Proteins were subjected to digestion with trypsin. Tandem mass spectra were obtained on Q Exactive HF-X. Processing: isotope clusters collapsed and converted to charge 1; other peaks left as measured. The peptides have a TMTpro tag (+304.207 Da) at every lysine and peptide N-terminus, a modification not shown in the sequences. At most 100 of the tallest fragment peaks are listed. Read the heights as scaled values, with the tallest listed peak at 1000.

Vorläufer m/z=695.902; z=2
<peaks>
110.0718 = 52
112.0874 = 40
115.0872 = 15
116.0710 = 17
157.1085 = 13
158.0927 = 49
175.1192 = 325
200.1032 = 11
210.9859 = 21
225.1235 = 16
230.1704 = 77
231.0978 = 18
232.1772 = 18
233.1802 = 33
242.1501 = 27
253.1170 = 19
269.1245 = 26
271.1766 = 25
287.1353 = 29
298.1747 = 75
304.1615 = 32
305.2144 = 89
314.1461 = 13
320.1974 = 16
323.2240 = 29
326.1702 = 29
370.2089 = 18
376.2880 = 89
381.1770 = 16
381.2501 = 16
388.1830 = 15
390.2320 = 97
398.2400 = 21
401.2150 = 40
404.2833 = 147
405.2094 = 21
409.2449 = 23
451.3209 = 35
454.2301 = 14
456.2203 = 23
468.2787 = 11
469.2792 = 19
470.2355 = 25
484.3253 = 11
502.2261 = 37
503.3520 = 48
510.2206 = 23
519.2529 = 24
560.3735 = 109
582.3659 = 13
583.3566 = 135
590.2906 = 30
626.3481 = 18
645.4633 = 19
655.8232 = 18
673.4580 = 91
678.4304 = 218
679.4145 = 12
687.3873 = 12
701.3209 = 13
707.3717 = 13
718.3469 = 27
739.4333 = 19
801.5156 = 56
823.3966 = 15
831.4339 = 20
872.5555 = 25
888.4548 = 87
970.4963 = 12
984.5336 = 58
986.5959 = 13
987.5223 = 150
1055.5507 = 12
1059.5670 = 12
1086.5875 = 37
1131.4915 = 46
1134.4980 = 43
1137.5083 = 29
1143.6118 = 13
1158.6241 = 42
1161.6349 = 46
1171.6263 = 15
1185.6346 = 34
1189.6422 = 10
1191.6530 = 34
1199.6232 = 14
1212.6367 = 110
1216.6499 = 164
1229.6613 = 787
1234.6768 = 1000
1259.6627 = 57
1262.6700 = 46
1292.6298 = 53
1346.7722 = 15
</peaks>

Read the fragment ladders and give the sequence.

Charge 2+ and m/z 695.902 put the neutral mass of the precursor at 1389.789 Da.

y ions: C-terminus first, starting mass water plus a proton (19.018):
y1 175.1192: +156.1014 = R
y2 304.1615: +129.0423 = E
y3 405.2094: +101.0479 = T
y4 519.2529: +114.0435 = N
y5 590.2906: +71.0377 = A
y6 718.3469: +128.0563 = Q
y7 831.4339: +113.0870 = L/I
y8 888.4548: +57.0209 = G
y9 987.5223: +99.0675 = V
How far from the last y ion to MH+? 403.27 = V with the terminal +304.21

b series | from N-terminus | start H+ (1.007):
b1 404.2833: +403.2760 = V with the terminal +304.21
b2 503.3520: +99.0687 = V
b3 560.3735: +57.0215 = G
b4 673.4580: +113.0845 = L/I
b5 801.5156: +128.0576 = Q
b6 872.5555: +71.0399 = A
b7 986.5959: +114.0404 = N
Step from the last b ion to MH+ less water: 386.19 = an open gap

Match = VVGIQANTER, mass (calc.) = 1389.790 Da. Caveat: nothing in these steps tells L from I.

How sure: 99%
Explained peaks: 112.0874 is imm. R-17, 157.1085 is y1-18, 158.0927 is y1-17, 175.1192 is y1, 287.1353 is y2-17, 304.1615 is y2, 305.2144 is tag ion, 314.1461 is int(QAN), 370.2089 is int(GIQA), 376.2880 is a1, 388.1830 is y3-17, 398.2400 is int(VGIQ), 404.2833 is b1, 405.2094 is y3, 502.2261 is y4-17, 503.3520 is b2, 519.2529 is y4, 560.3735 is b3, 590.2906 is y5, 645.4633 is a4, 673.4580 is b4, 687.3873 is p-17^2, 701.3209 is y6-17, 718.3469 is y6, 801.5156 is b5, 831.4339 is y7, 872.5555 is b6, 888.4548 is y8, 970.4963 is y9-17, 986.5959 is b7, 987.5223 is y9